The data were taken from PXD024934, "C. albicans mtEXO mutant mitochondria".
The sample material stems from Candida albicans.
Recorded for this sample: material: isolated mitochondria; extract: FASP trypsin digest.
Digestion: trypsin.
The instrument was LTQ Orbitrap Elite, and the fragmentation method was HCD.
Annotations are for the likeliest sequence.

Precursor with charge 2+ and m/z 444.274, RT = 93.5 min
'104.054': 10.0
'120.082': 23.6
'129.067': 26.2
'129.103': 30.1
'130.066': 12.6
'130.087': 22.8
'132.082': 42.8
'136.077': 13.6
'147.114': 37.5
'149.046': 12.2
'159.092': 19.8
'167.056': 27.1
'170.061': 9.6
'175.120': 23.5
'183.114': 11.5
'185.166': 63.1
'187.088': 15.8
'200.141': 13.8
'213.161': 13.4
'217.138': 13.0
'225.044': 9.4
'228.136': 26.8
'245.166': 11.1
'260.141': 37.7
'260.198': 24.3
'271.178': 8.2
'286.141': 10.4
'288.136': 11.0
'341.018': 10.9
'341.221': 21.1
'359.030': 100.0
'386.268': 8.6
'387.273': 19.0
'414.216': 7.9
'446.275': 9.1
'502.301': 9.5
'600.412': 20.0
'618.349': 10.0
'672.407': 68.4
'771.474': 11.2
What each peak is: 147.114 is y1 +K | 260.198 is y2 +I | 600.412 is y5 +NLI | 288.136 is b2 +TW | 129.103 is y1-H2O | 130.087 is y1-NH3 | 260.141 is a2 | 159.092 is immonium W
Best match: TWNLIIK
P(correct): 98%
Modified residues: none | Formula: C43H70N10O10 | Explained intensity: 23% | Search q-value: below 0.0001 | Precursor neutral mass: 886.533 Da
Likely co-fragmented peptide: LVGLDVLR, charge 2, m/z 442.78; its peaks: 175.120 is y1 | 213.161 is b2 | 387.273 is y3 | 502.301 is y4 | 672.407 is y6 | 771.474 is y7